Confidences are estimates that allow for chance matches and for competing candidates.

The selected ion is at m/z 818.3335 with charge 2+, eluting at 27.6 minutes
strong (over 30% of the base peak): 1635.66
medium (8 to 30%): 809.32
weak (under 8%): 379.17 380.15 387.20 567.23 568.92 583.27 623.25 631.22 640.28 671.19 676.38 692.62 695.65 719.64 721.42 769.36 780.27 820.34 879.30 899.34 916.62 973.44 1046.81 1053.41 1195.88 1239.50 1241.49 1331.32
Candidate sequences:
1. GPAGNWGPPGDY(ph)PDR (probable, 90%)
Molecular formula: C69H95N20O25P; Calculated mass: 1634.6515 Da; Precursor mass error: +0.6 ppm; Explained intensity: 72%; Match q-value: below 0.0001; Precursor neutral mass: 1634.652 Da; Residues the ladder does not order: G1-N5, P9-Y12, P13-R15
Peak annotations:
mz,ion
387.20,y3
899.34,y7
1053.41,y9
1239.50,y10
583.27,b6
640.28,b7
379.17,b5-H2O
380.15,b5-NH3
623.25,b7-NH3
769.36,parent-H3PO4^2+
809.32,parent-H2O^2+
1635.66,parent

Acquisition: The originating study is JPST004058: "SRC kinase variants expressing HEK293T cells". The origin of the sample is Homo sapiens. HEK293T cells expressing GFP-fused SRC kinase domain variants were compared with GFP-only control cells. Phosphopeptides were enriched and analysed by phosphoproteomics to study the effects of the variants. Recorded for this sample: strain: HEK293T; material: cell lysate; extract: TiO2 phosphopeptide enrichment. Digestion: trypsin.